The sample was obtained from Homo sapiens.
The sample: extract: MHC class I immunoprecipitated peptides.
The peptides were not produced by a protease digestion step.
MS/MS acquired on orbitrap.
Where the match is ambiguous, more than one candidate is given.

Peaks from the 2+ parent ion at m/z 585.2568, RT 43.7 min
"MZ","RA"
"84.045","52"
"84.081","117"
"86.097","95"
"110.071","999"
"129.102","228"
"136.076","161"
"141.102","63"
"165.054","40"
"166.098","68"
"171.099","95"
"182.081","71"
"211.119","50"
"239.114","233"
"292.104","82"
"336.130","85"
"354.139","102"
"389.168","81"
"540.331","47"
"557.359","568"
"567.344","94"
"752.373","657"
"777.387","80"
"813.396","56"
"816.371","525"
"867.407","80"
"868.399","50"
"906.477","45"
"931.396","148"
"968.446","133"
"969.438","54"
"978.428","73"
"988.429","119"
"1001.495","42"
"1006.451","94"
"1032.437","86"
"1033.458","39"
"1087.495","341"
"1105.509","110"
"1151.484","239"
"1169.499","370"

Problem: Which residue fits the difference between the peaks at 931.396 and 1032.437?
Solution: The difference is 101.041, which corresponds to threonine (T), residue mass 101.048.

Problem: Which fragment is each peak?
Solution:
- imm H, 110.071
- imm Y, 136.076
- y1, 182.081
- a2, 211.119
- b2, 239.114
- b3-H2O, 336.130
- b3, 354.139
- y6-CH4SO, 752.373
- y6, 816.371
- y7, 931.396
- y8-CH4SO, 968.446
- b8, 988.429
- y8, 1032.437
- parent, 1169.499

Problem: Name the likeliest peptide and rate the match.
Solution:
  HTDPSRFM[+15.9949]Y (prob. 99%)

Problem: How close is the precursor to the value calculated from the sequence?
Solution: The error is +1.6 ppm relative to the theoretical m/z of 585.2558.

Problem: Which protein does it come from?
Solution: Neuron navigator 3 (NAV3, Q8IVL0), residues 773 to 781.

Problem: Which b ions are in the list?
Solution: b2, b3 and b8.